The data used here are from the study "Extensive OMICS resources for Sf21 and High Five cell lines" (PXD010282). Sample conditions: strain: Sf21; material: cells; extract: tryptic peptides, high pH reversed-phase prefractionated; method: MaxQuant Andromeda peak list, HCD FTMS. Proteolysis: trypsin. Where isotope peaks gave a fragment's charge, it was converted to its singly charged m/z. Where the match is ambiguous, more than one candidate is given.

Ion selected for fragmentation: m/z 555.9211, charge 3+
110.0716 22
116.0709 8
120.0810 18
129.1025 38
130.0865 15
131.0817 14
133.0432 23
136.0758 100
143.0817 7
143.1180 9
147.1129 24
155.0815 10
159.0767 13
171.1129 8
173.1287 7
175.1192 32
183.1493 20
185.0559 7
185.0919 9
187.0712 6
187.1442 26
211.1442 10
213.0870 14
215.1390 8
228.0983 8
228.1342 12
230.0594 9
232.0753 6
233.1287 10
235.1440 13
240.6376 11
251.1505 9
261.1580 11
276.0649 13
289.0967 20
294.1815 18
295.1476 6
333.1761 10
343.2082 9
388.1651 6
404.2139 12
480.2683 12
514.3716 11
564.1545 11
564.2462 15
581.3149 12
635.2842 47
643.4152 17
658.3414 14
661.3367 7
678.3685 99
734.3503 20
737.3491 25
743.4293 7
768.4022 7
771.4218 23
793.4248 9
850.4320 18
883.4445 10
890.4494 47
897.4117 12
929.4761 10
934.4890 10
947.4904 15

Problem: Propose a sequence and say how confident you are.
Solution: C(cam)DC(cam)GAVLPDPTHAPR (almost certain)

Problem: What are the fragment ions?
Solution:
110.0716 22 immonium H
116.0709 8 ?
120.0810 18 ?
129.1025 38 ?
130.0865 15 ?
131.0817 14 ?
133.0432 23 a1
136.0758 100 ?
143.0817 7 ?
143.1180 9 ?
147.1129 24 ?
155.0815 10 ?
159.0767 13 ?
171.1129 8 ?
173.1287 7 ?
175.1192 32 y1
183.1493 20 ?
185.0559 7 ?
185.0919 9 ?
187.0712 6 ?
187.1442 26 ?
211.1442 10 ?
213.0870 14 ?
215.1390 8 ?
228.0983 8 ?
228.1342 12 int(GAV)
230.0594 9 ?
232.0753 6 ?
233.1287 10 ?
235.1440 13 ?
240.6376 11 y4^2
251.1505 9 ?
261.1580 11 ?
276.0649 13 b2
289.0967 20 int(C(cam)GA)
294.1815 18 ?
295.1476 6 ?
333.1761 10 ?
343.2082 9 y3
388.1651 6 int(C(cam)GAV)
404.2139 12 ?
480.2683 12 y4
514.3716 11 ?
564.1545 11 b5
564.2462 15 ?
581.3149 12 y5
635.2842 47 ?
643.4152 17 ?
658.3414 14 ?
661.3367 7 y6-NH3
678.3685 99 y6
734.3503 20 ?
737.3491 25 ?
743.4293 7 ?
768.4022 7 ?
771.4218 23 ?
793.4248 9 ?
850.4320 18 ?
883.4445 10 ?
890.4494 47 y8
897.4117 12 ?
929.4761 10 ?
934.4890 10 ?
947.4904 15 ?

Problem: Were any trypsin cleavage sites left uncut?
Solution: The peptide contains none.

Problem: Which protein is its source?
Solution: Uncharacterized protein LOC118263934 (LOC118263934, A0A9R0CX48, Spodoptera frugiperda), residues 395 to 409.

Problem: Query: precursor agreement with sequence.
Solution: Calc. m/z 555.9206, error +0.9 ppm.

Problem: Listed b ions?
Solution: b2 and b5.